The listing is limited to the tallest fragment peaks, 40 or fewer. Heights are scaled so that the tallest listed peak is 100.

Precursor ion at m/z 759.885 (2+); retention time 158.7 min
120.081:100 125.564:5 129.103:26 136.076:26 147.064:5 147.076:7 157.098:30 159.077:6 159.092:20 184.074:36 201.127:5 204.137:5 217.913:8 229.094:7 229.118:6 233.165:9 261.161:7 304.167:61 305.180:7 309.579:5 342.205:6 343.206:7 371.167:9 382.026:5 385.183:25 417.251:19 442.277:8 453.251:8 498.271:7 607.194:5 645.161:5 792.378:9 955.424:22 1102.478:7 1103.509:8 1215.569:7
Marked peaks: 204.137 y(2)+, 305.180 y(3)+, 792.378 y(8)+, 955.424 y(9)+, 1215.569 y(11)+, 157.098 b(1)+, 304.167 b(2)+, 417.251 b(3)+, 129.103 a(1)+, 159.077 int TG, 233.165 int FL-CO, 261.161 int FL, 120.081 immonium F, 136.076 immonium Y
Proposed peptide: [Carbamyl]-LFLFYDGESVTGK (0.90)
PTMs: carbamylation on the N-terminus
Chemical formula: C71H103N15O22
Calculated monoisotopic mass: 1517.7402 Da
Intensity explained: 62%
Bond coverage: 7 of 12
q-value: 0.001
From protein: Uncharacterized protein (NEMVEDRAFT_v1g229200, A7S1T2)
Position in protein: 37-49

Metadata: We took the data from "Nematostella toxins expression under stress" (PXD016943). The sample was obtained from Nematostella vectensis. Experimental condition: material: whole polyps (3 females pooled); strain: North Carolina population; treatment: control (20 °C, normal conditions). Cleaved with trypsin. MS2 spectra: HCD, acquired on Q Exactive.